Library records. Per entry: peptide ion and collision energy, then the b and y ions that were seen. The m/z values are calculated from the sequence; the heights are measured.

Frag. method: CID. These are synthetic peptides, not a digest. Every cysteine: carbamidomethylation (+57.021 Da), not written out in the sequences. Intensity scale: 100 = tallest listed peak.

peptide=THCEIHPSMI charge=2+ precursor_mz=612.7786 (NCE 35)
• 239.114	45 b2
• 263.142	12 y2
• 321.139	4 b5²⁺
• 350.174	4 y3
• 389.669	4 b6²⁺
• 399.145	12 b3
• 438.195	10 b7²⁺
• 447.227	88 y4
• 481.711	46 b8²⁺
• 493.725	3 y8²⁺
• 528.187	14 b4
• 547.231	58 b9²⁺
• 562.255	24 y9²⁺
• 584.286	37 y5
• 641.271	23 b5
• 697.370	10 y6
• 778.330	100 b6
• 826.413	13 y7
• 875.383	1 b7
• 962.415	8 b8
• 986.443	92 y8
• 1093.455	1 b9

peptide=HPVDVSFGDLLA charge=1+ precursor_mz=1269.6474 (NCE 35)
• 431.250	3 y4
• 449.214	1 b4
• 548.283	5 b5
• 635.315	6 b6
• 722.372	2 y7
• 782.383	5 b7
• 821.440	6 y8
• 839.405	4 b8
• 936.467	56 y9
• 954.432	24 b9
• 1035.536	8 y10
• 1067.516	41 b10
• 1132.589	17 y11
• 1180.600	100 b11

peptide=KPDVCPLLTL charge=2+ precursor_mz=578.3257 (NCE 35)
• 226.155	1 b2
• 233.150	43 y2
• 346.234	6 y3
• 405.713	4 b7²⁺
• 440.250	19 b4
• 462.255	17 b8²⁺
• 512.778	80 b9²⁺
• 556.370	17 y5
• 600.281	16 b5
• 716.401	13 y6
• 810.418	20 b7
• 923.502	100 b8
• 1024.550	7 b9

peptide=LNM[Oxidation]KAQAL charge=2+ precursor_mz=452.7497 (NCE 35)
• 132.102	4 y1
• 203.139	26 y2
• 228.134	23 b2
• 331.198	9 y3
• 339.186	6 y6²⁺
• 351.684	7 b6²⁺
• 375.170	7 b3
• 387.202	100 b7²⁺
• 396.208	54 y7²⁺
• 402.235	4 y4
• 503.265	4 b4
• 530.330	20 y5
• 574.302	10 b5
• 677.365	54 y6
• 702.360	40 b6
• 773.397	16 b7
• 791.408	15 y7

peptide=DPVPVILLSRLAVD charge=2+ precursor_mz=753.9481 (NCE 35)
• 233.113	5 y2
• 304.150	2 y3
• 312.155	12 b3
• 387.229	5 y7²⁺
• 417.234	5 y4
• 508.277	2 b5
• 545.835	15 b10²⁺
• 573.336	8 y5
• 598.374	6 y11²⁺
• 602.377	13 b11²⁺
• 621.361	5 b6
• 637.895	100 b12²⁺
• 647.908	4 y12²⁺
• 660.367	9 y6
• 687.429	93 b13²⁺
• 696.435	1 y13²⁺
• 734.445	6 b7
• 773.452	9 y7
• 847.529	9 b8
• 886.536	9 y8
• 934.561	6 b9
• 999.620	5 y9
• 1090.662	13 b10
• 1098.688	1 y10
• 1195.741	43 y11
• 1203.746	13 b11
• 1274.783	27 b12